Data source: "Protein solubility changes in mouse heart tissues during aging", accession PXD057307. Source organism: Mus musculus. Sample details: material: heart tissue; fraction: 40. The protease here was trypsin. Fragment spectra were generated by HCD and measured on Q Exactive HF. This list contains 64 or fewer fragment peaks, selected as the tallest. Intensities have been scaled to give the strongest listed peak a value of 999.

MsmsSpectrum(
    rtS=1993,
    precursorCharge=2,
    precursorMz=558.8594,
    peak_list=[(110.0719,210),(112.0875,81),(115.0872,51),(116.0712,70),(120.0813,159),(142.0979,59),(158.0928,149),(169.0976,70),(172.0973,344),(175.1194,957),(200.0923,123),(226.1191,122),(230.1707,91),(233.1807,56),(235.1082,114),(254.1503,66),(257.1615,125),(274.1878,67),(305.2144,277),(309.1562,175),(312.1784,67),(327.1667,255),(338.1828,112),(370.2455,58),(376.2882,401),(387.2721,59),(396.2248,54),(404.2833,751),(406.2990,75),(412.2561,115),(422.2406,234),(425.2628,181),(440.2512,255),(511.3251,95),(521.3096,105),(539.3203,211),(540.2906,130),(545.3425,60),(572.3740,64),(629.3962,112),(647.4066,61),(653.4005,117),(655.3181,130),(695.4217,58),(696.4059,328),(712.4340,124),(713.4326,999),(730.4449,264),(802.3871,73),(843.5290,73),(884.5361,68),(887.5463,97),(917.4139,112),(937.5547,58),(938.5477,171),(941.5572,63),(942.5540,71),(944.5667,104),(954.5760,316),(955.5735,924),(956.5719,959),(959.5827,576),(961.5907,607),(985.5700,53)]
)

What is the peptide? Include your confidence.
[TMTpro]-VPAGTLVR, 0.99

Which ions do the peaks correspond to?
y1 175.1194, y2 274.1878, y3 387.2721, y5 545.3425, y7 713.4326, b1 404.2833, b3 572.3740, b4 629.3962, b5 730.4449, b6 843.5290, y1-NH3 158.0928, y2-NH3 257.1615, y3-NH3 370.2455, y7-H2O 695.4217, y7-NH3 696.4059, b5-H2O 712.4340, a1 376.2882, internal-PAG 226.1191, internal-PAGT 327.1667, internal-PAGTL 440.2512, internal-PAGTLV 539.3203, immonium R-NH3 112.0875, tag ion 305.2144

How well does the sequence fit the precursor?
Theory gives m/z 558.8566; the error is then +4.9 ppm.

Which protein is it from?
Prostaglandin F2 receptor negative regulator (Ptgfrn, Q9WV91), residues 26 to 33.

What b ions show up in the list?
b1, b3, b4, b5 and b6.

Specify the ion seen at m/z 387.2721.
mz=387.2721; ion=y3; description=the last 3 residues (LVR), charge 1+